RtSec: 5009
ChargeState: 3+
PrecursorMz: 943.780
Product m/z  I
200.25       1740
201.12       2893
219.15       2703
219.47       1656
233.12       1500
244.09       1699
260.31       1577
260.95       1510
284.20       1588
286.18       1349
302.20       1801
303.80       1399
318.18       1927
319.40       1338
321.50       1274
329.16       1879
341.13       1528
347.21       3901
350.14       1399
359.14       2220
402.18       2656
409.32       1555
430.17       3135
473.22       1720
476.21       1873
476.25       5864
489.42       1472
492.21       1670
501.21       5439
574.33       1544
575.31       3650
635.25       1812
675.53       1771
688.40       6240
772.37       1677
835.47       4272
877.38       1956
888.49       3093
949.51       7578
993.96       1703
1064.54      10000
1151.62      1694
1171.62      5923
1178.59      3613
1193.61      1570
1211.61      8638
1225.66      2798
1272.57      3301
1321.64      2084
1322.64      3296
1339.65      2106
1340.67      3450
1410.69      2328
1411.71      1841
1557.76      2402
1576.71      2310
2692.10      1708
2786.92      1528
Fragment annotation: 347.21 = y3 +ATR, 476.25 = y4 +E, 575.31 = y5 +V, 688.40 = y6 +L, 835.47 = y7 +F, 949.51 = y8 +N, 1064.54 = y9 +D, 1211.61 = y10 +F, 1339.65 = y11 +Q, 1410.69 = y12 +A, 1557.76 = y13 +F, 359.14 = b3 +N[Deamidated]GW, 430.17 = b4 +A, 501.21 = b5 +A, 772.37 = b8 +IGT, 1272.57 = b12, 1193.61 = y10-H2O, 1321.64 = y11-H2O, 1322.64 = y11-NH3, 341.13 = b3-H2O, 402.18 = a4, 473.22 = a5, 329.16 = internal WAA, 476.21 = internal EFAQ
Putative peptide: N[Deamidated]GWAAIGTHSFEFAQFDNFLVEATR [0.95]
Elemental formula: C130H181N33O39; Backbone bonds with an ion: 15 of 24; Organism: Homo sapiens; Observed mass: 2828.318 Da; Order not shown by the fragments: N1-W3, I6-T8, H9-E12, A23-R25

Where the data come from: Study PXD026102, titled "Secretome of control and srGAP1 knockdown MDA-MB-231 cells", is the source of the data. Source species: Homo sapiens. Sample conditions: strain: MDA-MB-231; material: conditioned medium (secretome); health: breast cancer; time: 48 h conditioning. Protease for the digest: trypsin. Measured on Q Exactive HF.